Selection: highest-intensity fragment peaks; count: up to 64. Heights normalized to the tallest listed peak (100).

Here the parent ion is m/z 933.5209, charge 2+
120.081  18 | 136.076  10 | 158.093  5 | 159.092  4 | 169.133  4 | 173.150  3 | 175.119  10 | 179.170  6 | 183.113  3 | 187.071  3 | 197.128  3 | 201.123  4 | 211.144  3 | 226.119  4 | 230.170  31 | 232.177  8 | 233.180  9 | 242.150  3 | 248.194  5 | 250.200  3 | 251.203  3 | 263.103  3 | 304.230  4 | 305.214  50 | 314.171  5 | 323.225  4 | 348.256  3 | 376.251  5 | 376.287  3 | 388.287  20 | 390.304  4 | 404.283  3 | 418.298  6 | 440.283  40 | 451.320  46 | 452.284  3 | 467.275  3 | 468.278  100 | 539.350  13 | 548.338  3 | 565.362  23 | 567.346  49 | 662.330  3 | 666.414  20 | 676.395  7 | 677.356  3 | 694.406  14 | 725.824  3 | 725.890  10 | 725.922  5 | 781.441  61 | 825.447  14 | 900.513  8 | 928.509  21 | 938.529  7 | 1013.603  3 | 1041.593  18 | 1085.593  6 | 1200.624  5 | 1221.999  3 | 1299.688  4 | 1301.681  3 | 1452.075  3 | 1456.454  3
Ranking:
- [TMTpro]-YVVDFLMENK[TMTpro] | 99%
Calculated monoisotopic mass: 1865.0254 Da; Error: +1.0 ppm; Cleavages seen: 9 of 9; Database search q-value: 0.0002; Precursor neutral mass: 1865.027 Da
Assignments:
m/z 468.278: b1
m/z 781.441: b4
m/z 305.214: cleaved tag
m/z 567.346: b2
m/z 451.320: y1
m/z 440.283: a1
m/z 565.362: y2
m/z 928.509: b5
m/z 666.414: b3
m/z 120.081: immonium F
m/z 1041.593: b6
m/z 825.447: y4
m/z 694.406: y3
m/z 539.350: a2
m/z 136.076: immonium Y
m/z 900.513: a5
m/z 938.529: y5
m/z 676.395: y3-H2O
m/z 1085.593: y6
m/z 314.171: int VVD
m/z 1200.624: y7
m/z 1299.688: y8
m/z 1013.603: a6
m/z 548.338: y2-NH3
m/z 263.103: int DF
m/z 1301.681: b8

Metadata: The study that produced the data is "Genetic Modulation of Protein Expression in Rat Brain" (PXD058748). Organism(s): Rattus norvegicus. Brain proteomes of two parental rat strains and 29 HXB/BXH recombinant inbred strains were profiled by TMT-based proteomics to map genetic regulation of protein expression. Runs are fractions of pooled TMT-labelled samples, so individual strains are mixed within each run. The enzyme used for digestion was trypsin. Data were collected with HCD fragmentation on Orbitrap Fusion.